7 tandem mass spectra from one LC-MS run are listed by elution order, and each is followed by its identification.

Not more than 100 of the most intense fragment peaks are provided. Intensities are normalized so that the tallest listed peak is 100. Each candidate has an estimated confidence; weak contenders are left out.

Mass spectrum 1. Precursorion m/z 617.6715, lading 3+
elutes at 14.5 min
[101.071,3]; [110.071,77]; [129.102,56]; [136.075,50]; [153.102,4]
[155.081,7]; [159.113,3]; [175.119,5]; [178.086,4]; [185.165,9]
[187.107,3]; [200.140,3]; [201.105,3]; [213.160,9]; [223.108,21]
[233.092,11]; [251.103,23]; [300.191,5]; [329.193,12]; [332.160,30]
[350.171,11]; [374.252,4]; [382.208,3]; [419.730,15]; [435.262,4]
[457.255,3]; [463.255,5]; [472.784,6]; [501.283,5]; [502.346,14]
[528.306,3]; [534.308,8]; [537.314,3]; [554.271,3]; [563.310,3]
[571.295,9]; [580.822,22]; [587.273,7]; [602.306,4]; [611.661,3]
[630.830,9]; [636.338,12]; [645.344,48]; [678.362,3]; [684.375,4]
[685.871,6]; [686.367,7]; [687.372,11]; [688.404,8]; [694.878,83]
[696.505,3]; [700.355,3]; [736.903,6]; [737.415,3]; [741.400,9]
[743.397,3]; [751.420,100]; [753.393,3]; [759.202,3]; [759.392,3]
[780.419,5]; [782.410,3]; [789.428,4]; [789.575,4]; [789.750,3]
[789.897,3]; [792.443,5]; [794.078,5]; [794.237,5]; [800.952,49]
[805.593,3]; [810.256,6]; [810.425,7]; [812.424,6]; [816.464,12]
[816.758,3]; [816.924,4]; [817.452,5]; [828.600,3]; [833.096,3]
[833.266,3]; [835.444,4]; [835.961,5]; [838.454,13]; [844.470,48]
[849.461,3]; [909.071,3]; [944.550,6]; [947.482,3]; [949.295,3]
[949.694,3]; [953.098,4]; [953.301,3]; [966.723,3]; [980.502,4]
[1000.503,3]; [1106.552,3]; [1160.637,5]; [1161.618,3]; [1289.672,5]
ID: YSVLVESEKQADKARK (prob. 0.99)
Elemental formula: C80H135N23O27
Precursor mass error: +1.6 ppm
Species: Akkermansia muciniphila
Explained peaks: 751.420 is y13^2+; 694.878 is y12^2+; 129.102 is y1-H2O; 136.075 is imm Y; 800.952 is y14^2+; 844.470 is y15^2+; 645.344 is y11^2+; 332.160 is b3-H2O; 251.103 is b2; 580.822 is y10^2+; 223.108 is a2; 502.346 is y4; 816.464 is y7; 636.338 is y11-H2O^2+; 233.092 is b2-H2O; 350.171 is b3; 185.165 is internal VL-CO; 213.160 is internal VL; 688.404 is y6; 534.308 is y14^3+; 686.367 is y12-NH3^2+; 472.784 is y8^2+; 685.871 is y12-H2O^2+; 463.255 is b4; 1160.637 is y10; 300.191 is internal SVL; 835.961 is y15-NH3^2+; 1289.672 is y11; 501.283 is y13^3+; 792.443 is y14-NH3^2+; 374.252 is y3; 435.262 is a4; 159.113 is internal SV-CO; 200.140 is internal KA; 611.661 is p-H2O^3+; 187.107 is internal SV; 528.306 is y9-H2O^2+; 101.071 is imm Q

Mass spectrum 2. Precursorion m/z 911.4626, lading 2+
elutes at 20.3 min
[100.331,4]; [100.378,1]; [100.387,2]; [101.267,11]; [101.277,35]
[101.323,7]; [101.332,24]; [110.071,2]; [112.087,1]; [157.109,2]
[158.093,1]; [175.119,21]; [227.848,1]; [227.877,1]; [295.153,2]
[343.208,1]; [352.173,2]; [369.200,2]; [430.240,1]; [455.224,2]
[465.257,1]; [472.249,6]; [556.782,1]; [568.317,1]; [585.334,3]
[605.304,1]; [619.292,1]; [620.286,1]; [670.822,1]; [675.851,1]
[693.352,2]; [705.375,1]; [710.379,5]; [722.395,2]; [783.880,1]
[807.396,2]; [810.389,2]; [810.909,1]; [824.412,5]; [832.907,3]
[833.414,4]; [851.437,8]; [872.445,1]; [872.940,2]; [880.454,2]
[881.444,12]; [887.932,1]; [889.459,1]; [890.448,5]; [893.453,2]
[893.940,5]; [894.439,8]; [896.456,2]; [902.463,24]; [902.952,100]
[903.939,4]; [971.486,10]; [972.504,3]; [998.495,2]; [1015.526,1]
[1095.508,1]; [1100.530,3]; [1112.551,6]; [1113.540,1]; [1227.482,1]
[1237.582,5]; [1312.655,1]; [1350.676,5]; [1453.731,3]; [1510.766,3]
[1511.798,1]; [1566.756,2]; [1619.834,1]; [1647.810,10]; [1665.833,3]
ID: RVSELHEFNPMLGHR (prob. 0.99)
Elemental formula: C79H124N26O22S
Precursor mass error: +0.1 ppm
Species: Akkermansia muciniphila
Explained peaks: 902.952 is p-NH3^2+; 902.463 is p-H2O^2+; 175.119 is y1; 1647.810 is b14; 971.486 is y8; 851.437 is b7; 1112.551 is b9; 472.249 is b4; 710.379 is y6; 1350.676 is y11; 824.412 is y7; 1237.582 is y10; 833.414 is y14^2+; 1100.530 is y9; 1453.731 is b12; 1665.833 is y14; 1510.766 is b13; 585.334 is b5; 693.352 is y6-NH3; 352.173 is y3-NH3; 110.071 is imm H; 157.109 is y1-H2O; 369.200 is y3; 807.396 is y7-NH3; 295.153 is y2-NH3; 722.395 is b6; 998.495 is b8; 1566.756 is y13; 455.224 is b4-NH3; 112.087 is imm R-NH3; 605.304 is b10^2+; 343.208 is b3; 670.822 is b11^2+; 556.782 is b9^2+; 1095.508 is b9-NH3; 158.093 is y1-NH3; 465.257 is y4-NH3; 705.375 is b6-NH3; 675.851 is y11^2+; 619.292 is y10^2+; 783.880 is y13^2+; 568.317 is b5-NH3

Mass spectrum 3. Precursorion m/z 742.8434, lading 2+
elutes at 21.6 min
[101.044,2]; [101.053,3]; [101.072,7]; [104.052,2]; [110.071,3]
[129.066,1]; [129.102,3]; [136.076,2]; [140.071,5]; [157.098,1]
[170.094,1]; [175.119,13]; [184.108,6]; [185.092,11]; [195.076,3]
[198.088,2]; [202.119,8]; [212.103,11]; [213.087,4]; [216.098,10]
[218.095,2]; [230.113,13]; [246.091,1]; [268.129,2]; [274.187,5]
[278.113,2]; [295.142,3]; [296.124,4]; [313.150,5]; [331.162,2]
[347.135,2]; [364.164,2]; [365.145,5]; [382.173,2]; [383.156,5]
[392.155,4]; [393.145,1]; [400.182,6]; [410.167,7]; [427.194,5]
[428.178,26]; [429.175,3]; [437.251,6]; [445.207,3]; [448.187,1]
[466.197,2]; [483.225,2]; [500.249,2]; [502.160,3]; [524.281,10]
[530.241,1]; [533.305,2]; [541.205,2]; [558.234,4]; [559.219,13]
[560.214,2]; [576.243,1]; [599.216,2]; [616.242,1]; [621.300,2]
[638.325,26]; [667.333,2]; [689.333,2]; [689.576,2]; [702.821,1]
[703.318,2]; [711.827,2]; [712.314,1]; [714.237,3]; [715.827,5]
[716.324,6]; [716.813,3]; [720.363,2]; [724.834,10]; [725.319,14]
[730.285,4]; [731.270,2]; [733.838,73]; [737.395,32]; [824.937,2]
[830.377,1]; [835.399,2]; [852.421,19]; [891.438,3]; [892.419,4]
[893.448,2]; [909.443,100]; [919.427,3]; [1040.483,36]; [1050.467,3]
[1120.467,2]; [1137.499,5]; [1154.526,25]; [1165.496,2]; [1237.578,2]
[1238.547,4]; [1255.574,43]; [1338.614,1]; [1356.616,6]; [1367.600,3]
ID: QTTNMGDVNSYVR (prob. 0.99)
Elemental formula: C60H97N19O23S
Precursor mass error: -0.2 ppm
Species: Akkermansia muciniphila
Explained peaks: 909.443 is y8; 733.838 is p-H2O^2+; 1255.574 is y11; 1040.483 is y9; 737.395 is y6; 638.325 is y5; 428.178 is b4-NH3; 1154.526 is y10; 852.421 is y7; 559.219 is b5-NH3; 230.113 is b2; 175.119 is y1; 212.103 is b2-H2O; 524.281 is y4; 216.098 is internal TN; 202.119 is a2; 101.072 is a1; 437.251 is y3; 1356.616 is y12; 427.194 is b4-H2O; 365.145 is internal NSY; 313.150 is b3-H2O; 1137.499 is y10-NH3; 274.187 is y2; 558.234 is b5-H2O; 213.087 is b2-NH3; 892.419 is y8-NH3; 1238.547 is y11-NH3; 730.285 is b7-H2O; 445.207 is b4; 891.438 is y8-H2O; 621.300 is y5-NH3; 331.162 is b3; 198.088 is internal TN-H2O; 731.270 is b7-NH3; 835.399 is y7-NH3; 347.135 is internal NSY-H2O; 720.363 is y6-NH3; 218.095 is internal NM-CO; 104.052 is imm M; 136.076 is imm Y; 246.091 is internal NM; 616.242 is b6-NH3; 576.243 is b5; 448.187 is internal TTNM; 1338.614 is y12-H2O

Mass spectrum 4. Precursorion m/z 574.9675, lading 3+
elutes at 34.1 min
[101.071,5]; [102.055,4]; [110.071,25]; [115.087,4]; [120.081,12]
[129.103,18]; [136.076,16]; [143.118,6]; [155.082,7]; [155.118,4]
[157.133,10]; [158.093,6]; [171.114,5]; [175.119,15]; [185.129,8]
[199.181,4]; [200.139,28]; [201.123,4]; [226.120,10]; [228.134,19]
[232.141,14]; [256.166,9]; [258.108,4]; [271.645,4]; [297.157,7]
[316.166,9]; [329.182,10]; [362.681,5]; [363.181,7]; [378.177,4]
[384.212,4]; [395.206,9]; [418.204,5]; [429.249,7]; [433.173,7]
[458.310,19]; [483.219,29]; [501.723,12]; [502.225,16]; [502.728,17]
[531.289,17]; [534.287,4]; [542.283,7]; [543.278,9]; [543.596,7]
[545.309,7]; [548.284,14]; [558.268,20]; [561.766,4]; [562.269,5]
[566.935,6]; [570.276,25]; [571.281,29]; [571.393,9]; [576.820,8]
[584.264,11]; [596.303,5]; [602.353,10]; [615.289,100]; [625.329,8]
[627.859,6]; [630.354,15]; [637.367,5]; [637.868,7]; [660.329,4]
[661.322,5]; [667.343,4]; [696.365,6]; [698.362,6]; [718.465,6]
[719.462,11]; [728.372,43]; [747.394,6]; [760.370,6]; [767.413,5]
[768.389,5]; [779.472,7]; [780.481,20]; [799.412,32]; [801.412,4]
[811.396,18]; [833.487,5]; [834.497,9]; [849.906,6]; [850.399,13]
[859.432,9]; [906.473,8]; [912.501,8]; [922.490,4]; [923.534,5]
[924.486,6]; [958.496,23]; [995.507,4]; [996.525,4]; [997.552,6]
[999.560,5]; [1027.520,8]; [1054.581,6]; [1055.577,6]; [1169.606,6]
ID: NITPQAADIALGYYGR (prob. 0.99)
Elemental formula: C77H119N21O24
Precursor mass error: +4.1 ppm
Species: Akkermansia muciniphila
Explained peaks: 615.289 is y5; 728.372 is y6; 799.412 is y7; 483.219 is internal PQAAD; 200.139 is a2; 558.268 is y4; 228.134 is b2; 811.396 is b8; 136.076 is imm Y; 175.119 is y1; 232.141 is y2; 329.182 is b3; 395.206 is y3; 912.501 is y8; 906.473 is b9-H2O; 1027.520 is y9; 625.329 is b6; 297.157 is internal PQA; 1169.606 is y11; 696.365 is b7; 158.093 is y1-NH3; 924.486 is b9; 101.071 is imm Q; 596.303 is internal PQAADI; 378.177 is y3-NH3; 995.507 is b10; 258.108 is internal AAD
Probable co-eluting peptide: FREHPGYDFLGILR, 3+, precursor 573.97. Ions: 458.310 is y4; 570.276 is b4; 571.393 is y5; 718.465 is y6; 833.487 is y7

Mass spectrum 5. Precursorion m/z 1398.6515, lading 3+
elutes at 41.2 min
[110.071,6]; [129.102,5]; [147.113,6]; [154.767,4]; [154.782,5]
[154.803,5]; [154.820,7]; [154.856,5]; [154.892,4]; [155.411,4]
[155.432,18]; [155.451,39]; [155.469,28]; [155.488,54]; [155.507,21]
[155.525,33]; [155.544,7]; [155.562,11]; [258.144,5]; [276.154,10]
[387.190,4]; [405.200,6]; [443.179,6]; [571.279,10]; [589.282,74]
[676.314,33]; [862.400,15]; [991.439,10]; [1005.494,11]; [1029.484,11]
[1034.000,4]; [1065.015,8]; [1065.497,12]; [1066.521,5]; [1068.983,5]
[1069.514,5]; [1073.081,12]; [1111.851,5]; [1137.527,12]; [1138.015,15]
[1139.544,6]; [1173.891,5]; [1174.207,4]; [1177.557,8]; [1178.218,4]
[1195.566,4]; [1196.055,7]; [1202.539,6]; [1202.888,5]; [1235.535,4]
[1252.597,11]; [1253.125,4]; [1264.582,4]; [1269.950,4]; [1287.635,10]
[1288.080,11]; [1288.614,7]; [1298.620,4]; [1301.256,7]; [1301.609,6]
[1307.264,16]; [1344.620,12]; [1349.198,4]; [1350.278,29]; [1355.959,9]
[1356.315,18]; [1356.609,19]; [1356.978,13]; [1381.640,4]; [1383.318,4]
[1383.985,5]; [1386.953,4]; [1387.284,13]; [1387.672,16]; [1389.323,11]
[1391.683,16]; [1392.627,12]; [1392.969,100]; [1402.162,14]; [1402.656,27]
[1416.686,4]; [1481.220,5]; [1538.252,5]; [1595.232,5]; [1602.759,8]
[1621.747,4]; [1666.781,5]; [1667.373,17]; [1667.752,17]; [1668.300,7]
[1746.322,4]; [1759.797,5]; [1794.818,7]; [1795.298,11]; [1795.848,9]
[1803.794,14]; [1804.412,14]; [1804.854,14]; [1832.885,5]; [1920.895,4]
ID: ETASFEALRPSSDMVGLEHAFNLATRENEEWSPSEEK (prob. 0.90)
Elemental formula: C180H273N49O65S
Precursor mass error: +1.0 ppm
Species: Akkermansia muciniphila
Explained peaks: 1392.969 is p-NH3^3+; 589.282 is y5; 676.314 is y6; 1402.656 is y24^2+ isotope; 862.400 is y7; 1402.162 is y24^2+; 1804.854 is y15; 1392.627 is p-H2O^3+; 1137.527 is y19^2+; 1005.494 is b9; 1029.484 is b19^2+; 276.154 is y2; 1287.635 is b24^2+; 571.279 is y5-H2O; 991.439 is y8; 1065.015 is b20^2+; 1794.818 is b32-NH3^2+; 147.113 is y1; 443.179 is internal PSEE; 405.200 is y3; 110.071 is imm H; 1068.983 is y18^2+; 1595.232 is y28^2+; 1666.781 is b30^2+; 258.144 is y2-H2O; 129.102 is y1-H2O; 1759.797 is b31^2+; 1920.895 is b18; 1195.566 is b22^2+; 387.190 is y3-H2O; 1621.747 is b15

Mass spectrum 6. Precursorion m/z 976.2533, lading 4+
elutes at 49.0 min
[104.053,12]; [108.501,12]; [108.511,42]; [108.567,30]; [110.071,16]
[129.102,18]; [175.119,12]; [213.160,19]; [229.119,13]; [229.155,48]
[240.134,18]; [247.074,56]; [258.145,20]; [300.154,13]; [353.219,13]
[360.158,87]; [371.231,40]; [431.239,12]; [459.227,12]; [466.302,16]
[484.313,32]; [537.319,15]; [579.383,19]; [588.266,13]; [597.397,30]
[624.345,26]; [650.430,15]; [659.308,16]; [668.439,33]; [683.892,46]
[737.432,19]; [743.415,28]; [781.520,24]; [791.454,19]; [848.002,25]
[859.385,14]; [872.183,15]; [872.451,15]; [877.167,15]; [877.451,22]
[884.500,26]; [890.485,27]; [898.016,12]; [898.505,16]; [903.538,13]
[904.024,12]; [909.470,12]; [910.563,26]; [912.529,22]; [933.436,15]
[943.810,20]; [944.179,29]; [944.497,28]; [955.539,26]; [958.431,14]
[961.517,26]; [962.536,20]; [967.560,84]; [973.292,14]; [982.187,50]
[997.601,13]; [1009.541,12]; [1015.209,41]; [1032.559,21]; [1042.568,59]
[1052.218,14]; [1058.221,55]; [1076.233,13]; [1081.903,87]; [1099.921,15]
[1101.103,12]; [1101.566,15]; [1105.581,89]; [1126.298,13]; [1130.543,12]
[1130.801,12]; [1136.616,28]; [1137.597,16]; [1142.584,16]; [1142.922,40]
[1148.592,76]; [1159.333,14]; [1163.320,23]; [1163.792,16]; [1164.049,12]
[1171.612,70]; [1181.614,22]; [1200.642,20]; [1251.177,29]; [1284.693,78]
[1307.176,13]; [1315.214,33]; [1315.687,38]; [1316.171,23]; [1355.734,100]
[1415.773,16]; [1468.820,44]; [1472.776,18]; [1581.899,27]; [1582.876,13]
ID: MDIVEAAEVDSIQTQADYKNWKPALAAIEQELRR (prob. 0.90)
Elemental formula: C170H273N47O56S
Precursor mass error: +4.1 ppm
Species: Akkermansia muciniphila
Explained peaks: 1105.581 is y29^3+; 360.158 is b3; 1081.903 is y28^3+; 1148.592 is y30^3+; 247.074 is b2; 1058.221 is y27^3+; 982.187 is y25^3+; 683.892 is y12^2+; 1015.209 is y26^3+; 1315.214 is y22^2+; 1251.177 is y21^2+; 1136.616 is y19^2+; 1181.614 is y31^3+; 1200.642 is y20^2+; 1472.776 is y25^2+; 659.308 is b6; 859.385 is b8; 353.219 is internal PALA; 300.154 is internal VEA; 588.266 is b5; 459.227 is b4; 175.119 is y1; 898.016 is y15^2+; 1101.103 is y18^2+; 104.053 is imm M
Probable co-eluting peptide: EKILLALESAFLSAYRK, 2+, precursor 976.56. Ions: 258.145 is b2; 371.231 is b3; 484.313 is b4; 537.319 is y4; 597.397 is b5; 624.345 is y5; 668.439 is b6; 737.432 is y6; 781.520 is b7; 884.500 is y7; 910.563 is b8; 955.539 is y8; 997.601 is b9; 1042.568 is y9; 1171.612 is y10; 1284.693 is y11; 1355.734 is y12; 1468.820 is y13; 1581.899 is y14

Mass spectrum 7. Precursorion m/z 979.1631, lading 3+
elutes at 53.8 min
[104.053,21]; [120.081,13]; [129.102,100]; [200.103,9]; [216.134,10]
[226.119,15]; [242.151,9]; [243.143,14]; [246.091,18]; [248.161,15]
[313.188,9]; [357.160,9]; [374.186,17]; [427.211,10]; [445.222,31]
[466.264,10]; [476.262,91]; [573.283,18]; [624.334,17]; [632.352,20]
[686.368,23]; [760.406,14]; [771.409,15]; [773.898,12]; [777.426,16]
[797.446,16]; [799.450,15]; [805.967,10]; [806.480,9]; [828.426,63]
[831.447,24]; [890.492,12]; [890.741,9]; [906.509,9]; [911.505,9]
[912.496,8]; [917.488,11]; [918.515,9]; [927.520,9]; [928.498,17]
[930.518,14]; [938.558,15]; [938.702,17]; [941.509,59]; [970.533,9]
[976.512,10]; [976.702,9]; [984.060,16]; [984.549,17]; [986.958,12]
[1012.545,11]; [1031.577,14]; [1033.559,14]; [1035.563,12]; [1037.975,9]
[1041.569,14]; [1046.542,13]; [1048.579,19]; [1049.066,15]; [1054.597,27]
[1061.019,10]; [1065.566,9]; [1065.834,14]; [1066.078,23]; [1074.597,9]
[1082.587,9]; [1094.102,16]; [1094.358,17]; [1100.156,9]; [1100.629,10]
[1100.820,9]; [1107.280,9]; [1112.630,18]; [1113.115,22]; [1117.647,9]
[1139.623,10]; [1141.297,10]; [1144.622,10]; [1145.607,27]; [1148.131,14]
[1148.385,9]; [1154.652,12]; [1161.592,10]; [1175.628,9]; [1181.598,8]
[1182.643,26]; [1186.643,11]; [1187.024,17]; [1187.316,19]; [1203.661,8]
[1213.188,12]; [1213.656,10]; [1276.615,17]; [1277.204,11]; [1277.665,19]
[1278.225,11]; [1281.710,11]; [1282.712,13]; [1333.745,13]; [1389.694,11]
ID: EANVYRLAEVSSNIIDQCVAQGVPFGR (prob. 0.90)
Elemental formula: C127H203N37O41S
Precursor mass error: +0.6 ppm
Species: Akkermansia muciniphila
Explained peaks: 476.262 is y4; 828.426 is b7-H2O; 1145.607 is b10; 831.447 is y8; 632.352 is y6; 1276.615 is y12; 760.406 is y7; 930.518 is y9; 1046.542 is b9; 120.081 is imm F; 773.898 is b14^2+; 917.488 is b8; 1389.694 is y13; 1161.592 is y11

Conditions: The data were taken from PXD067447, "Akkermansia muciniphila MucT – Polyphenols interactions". The specimen is from Akkermansia muciniphila ATCC BAA-835. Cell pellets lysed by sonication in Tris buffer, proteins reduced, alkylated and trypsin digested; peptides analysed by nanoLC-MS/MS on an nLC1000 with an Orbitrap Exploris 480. Sample conditions: strain: MucT (ATCC BAA-835); material: cells; medium: basal medium; treatment: vehicle control; time: 12 h. The peptides come from proteins digested with trypsin. Note that the data were acquired on Orbitrap Exploris 480 with HCD fragmentation.